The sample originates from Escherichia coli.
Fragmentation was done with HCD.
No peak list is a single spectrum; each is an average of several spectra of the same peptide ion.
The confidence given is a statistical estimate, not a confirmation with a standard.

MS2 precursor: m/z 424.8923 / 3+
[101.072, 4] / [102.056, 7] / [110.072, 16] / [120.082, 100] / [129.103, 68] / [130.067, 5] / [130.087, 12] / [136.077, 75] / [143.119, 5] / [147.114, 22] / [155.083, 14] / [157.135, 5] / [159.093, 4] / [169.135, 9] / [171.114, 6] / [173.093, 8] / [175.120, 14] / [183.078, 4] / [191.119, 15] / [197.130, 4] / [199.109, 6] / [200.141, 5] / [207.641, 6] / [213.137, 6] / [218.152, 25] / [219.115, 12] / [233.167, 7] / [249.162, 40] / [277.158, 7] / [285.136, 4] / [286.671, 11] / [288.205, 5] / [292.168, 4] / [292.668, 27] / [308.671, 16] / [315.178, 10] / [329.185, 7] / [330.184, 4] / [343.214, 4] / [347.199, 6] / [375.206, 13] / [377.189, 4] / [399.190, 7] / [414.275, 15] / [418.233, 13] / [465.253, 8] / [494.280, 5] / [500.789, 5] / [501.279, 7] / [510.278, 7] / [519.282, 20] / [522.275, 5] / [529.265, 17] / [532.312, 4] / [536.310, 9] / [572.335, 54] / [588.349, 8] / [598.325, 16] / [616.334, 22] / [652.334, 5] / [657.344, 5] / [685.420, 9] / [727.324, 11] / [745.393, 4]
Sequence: YKAFFPTAEAK
Confidence: firm
Modifications: none
Explained intensity: 57%
Protein: Protease 3 (ptrA, P05458)
Protein positions: 832-842
Protein's organism: Escherichia coli
Fragment ions: imm. E (102.056); imm. F (120.082); y1-H2O (129.103); y1-NH3 (130.087); imm. Y (136.077); y1 (147.114); internal TA-H2O (155.083); internal PT-CO (171.114); internal TA (173.093); internal AF-CO (191.119); internal PT (199.109); y2-H2O (200.141); y2 (218.152); internal AF (219.115); b2 (292.168); y6 2+ (308.671); y3-H2O (329.185); y3 (347.199); internal PTAE (399.190); y4 (418.233); internal KAFF (494.280); b4 (510.278); y5 (519.282); y6-H2O (598.325); y6 (616.334); b5 (657.344); y7-H2O (745.393)